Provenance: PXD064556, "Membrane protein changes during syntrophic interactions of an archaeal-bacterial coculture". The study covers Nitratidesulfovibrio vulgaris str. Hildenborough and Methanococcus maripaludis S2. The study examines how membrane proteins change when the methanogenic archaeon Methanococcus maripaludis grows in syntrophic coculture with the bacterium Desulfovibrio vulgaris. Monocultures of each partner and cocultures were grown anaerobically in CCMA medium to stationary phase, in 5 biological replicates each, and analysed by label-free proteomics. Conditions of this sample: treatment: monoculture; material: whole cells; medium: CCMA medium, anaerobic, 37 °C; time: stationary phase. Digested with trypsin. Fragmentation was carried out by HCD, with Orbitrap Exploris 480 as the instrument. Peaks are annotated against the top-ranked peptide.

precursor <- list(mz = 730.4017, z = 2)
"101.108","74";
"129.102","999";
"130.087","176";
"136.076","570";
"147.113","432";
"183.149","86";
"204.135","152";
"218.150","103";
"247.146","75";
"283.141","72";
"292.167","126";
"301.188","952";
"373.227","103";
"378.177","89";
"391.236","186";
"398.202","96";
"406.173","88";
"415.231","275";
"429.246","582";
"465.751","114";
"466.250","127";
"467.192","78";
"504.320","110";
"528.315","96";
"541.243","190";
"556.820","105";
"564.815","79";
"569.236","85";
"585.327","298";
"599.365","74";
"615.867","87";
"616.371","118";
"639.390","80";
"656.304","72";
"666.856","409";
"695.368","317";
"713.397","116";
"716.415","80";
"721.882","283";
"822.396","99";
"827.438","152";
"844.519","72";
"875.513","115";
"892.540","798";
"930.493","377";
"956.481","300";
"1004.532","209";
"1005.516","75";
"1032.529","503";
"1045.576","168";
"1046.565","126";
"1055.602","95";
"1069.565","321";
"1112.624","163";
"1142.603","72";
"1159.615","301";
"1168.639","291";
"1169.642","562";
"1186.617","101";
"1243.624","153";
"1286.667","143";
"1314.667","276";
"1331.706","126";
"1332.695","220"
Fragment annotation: 129.102 y1-H2O, 301.188 y3, 136.076 immonium Y, 147.113 y1, 1069.565 y10, 1159.615 b10, 956.481 y9, 1168.639 y11, 721.882 precursor-NH3^2, 1314.667 y12-NH3, 415.231 y4, 391.236 b3, 130.087 y1-NH3, 1045.576 b9, 827.438 y8, 204.135 y2, 292.167 b2, 1331.706 y12, 713.397 y7, 504.320 b4, 373.227 b3-H2O, 528.315 y5, 398.202 y4-NH3, 101.108 a1
Ranking:
* KYVIENNALNPGK, confident, 99%
Formula: C65H106N18O20 | Theoretical neutral mass: 1458.7831 Da | Explained intensity: 48% | Cleavages seen: 11 of 12 | Protein match: Predicted transcriptional regluator (MMP0719, Q6LZB0) | Taxon: Methanococcus maripaludis